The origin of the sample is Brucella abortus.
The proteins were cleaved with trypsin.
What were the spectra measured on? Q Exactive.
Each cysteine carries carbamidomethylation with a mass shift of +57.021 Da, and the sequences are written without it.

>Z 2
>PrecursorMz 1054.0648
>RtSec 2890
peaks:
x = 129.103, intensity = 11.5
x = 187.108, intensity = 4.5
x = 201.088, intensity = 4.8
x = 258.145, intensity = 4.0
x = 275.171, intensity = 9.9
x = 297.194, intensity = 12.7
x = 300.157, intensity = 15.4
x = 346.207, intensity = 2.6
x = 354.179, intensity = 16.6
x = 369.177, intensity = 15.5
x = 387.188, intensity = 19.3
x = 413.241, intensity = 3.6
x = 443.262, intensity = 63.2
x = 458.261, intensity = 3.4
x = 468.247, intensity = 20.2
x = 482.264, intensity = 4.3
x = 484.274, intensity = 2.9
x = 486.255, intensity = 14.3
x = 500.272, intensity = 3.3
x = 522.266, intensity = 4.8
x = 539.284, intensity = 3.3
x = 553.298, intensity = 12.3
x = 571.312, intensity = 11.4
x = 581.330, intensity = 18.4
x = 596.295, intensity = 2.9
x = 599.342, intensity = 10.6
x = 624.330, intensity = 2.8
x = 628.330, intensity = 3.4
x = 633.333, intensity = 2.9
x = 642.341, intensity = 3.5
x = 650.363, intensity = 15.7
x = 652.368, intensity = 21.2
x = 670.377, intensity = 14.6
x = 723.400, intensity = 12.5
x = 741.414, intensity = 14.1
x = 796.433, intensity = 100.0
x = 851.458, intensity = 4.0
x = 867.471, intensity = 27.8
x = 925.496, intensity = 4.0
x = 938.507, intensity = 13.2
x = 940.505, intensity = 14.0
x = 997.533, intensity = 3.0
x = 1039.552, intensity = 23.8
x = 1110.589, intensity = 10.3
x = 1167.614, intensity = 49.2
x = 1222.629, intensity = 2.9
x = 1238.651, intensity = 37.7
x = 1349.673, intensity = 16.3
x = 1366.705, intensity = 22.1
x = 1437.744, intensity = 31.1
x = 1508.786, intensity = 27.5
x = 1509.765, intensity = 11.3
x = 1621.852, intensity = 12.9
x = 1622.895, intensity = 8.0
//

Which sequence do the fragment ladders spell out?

The neutral mass of the precursor (m/z 1054.0648, 2+) is 2106.115 Da.

Starting from water plus a proton (19.018), the y series reads from the C-terminus:
y2 275.171: +256.153 = a gap that fits K + Q (order open)
y3 346.207: +71.036 = A
y4 443.262: +97.055 = P
y5 571.312: +128.050 = Q
y7 796.433: +225.121 = a gap that fits P + Q (order open)
y8 867.471: +71.038 = A
y9 938.507: +71.036 = A
y10 1039.552: +101.045 = T
y11 1110.589: +71.037 = A
y12 1167.614: +57.025 = G
y13 1238.651: +71.037 = A
y14 1366.705: +128.054 = Q
y15 1437.744: +71.039 = A
y16 1508.786: +71.042 = A
y17 1621.852: +113.066 = L/I
Gap between the last y ion and the whole peptide (MH+): 485.27 = a stretch that the mass alone does not identify

b ladder from the N-terminus, baseline proton = 1.007:
b2 187.108: +186.101 = a gap that fits S + V (order open)
b3 258.145: +71.037 = A
b4 387.188: +129.043 = E
b5 486.255: +99.067 = V
b6 599.342: +113.087 = L/I
b7 670.377: +71.035 = A
b8 741.414: +71.037 = A
b10 940.505: +199.091 = a gap that fits A + Q (order open)
b11 997.533: +57.028 = G

Result: [186.101 Da]AEVLAAQAGATAA[225.121 Da]QPA[256.153 Da], incomplete where a mass is shown. Any L could be I.

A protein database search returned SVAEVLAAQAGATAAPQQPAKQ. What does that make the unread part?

The gap of 186.101 is SV, calculated 186.100.
The gap of 225.121 is PQ, calculated 225.111.
The gap of 256.153 is KQ, calculated 256.154.
Total: 2106.107 Da calculated, 2106.115 Da from the precursor.

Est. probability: 99%
Explained peaks: 187.108 is b2 | 201.088 is internal AE | 258.145 is b3 | 275.171 is y2 | 297.194 is internal PAK | 300.157 is internal VAE | 346.207 is y3 | 354.179 is internal PQQ | 369.177 is b4-H2O | 387.188 is b4 | 413.241 is internal AEVL | 443.262 is y4 | 458.261 is a5 | 468.247 is b5-H2O | 486.255 is b5 | 522.266 is internal PQQPA | 571.312 is y5 | 581.330 is b6-H2O | 599.342 is b6 | 650.363 is internal PQQPAK | 652.368 is b7-H2O | 670.377 is b7 | 723.400 is b8-H2O | 741.414 is b8 | 796.433 is y7 | 851.458 is b9-H2O | 867.471 is y8 | 925.496 is y19++ | 938.507 is y9 | 940.505 is b10 | 997.533 is b11 | 1039.552 is y10 | 1110.589 is y11 | 1167.614 is y12 | 1222.629 is b14-H2O | 1238.651 is y13 | 1349.673 is y14-NH3 | 1366.705 is y14 | 1437.744 is y15 | 1508.786 is y16 | 1621.852 is y17